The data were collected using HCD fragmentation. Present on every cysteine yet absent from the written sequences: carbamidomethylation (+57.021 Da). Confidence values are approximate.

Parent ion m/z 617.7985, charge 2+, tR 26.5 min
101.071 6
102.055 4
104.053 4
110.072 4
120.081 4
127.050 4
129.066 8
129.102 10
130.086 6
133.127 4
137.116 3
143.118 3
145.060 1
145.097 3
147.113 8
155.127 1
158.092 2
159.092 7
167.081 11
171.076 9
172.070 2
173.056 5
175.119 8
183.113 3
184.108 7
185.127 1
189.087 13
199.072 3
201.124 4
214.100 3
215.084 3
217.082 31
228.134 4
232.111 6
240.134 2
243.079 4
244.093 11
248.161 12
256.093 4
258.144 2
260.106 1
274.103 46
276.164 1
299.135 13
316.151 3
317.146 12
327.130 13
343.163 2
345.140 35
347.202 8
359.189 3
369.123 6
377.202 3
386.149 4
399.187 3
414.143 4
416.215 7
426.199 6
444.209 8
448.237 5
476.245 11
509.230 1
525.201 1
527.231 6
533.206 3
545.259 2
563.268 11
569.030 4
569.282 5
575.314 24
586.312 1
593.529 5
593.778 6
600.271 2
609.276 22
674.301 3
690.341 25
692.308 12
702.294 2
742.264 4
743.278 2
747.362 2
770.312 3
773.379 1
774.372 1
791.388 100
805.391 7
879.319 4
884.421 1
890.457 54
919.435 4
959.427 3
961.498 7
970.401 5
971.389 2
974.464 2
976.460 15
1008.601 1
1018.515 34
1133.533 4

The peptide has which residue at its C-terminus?
Residue: arginine (R).

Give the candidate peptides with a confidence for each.
TDGAVTDVEATR (confidence 99%)

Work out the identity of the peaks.
y1	175.119
y2	276.164
y3	347.202
y4	476.245
y5	575.314
y6	690.341
y7	791.388
y8	890.457
y9	961.498
y10	1018.515
y11	1133.533
b2	217.082
b3	274.103
b4	345.140
b5	444.209
b6	545.259
b10	959.427
y1-NH3	158.092
y7-H2O	773.379
b2-H2O	199.072
b3-H2O	256.093
b4-H2O	327.130
b5-H2O	426.199
a2	189.087
a4	317.146
a5	416.215
internal GA-CO	101.071
internal GA	129.066
internal DG-CO	145.060
internal DG	173.056
internal VT-H2O	183.113
internal VT	201.124
internal GAV	228.134
internal DGA	244.093
internal VTD	316.151
internal DGAV	343.163
Imm-E	102.055

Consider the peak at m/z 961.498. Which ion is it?
The peak at m/z 961.498 is assigned to y9, which represents the last 9 residues (AVTDVEATR), charge 1+.

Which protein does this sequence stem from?
Copine-1 (CPNE1, Q99829), residues 421 to 432.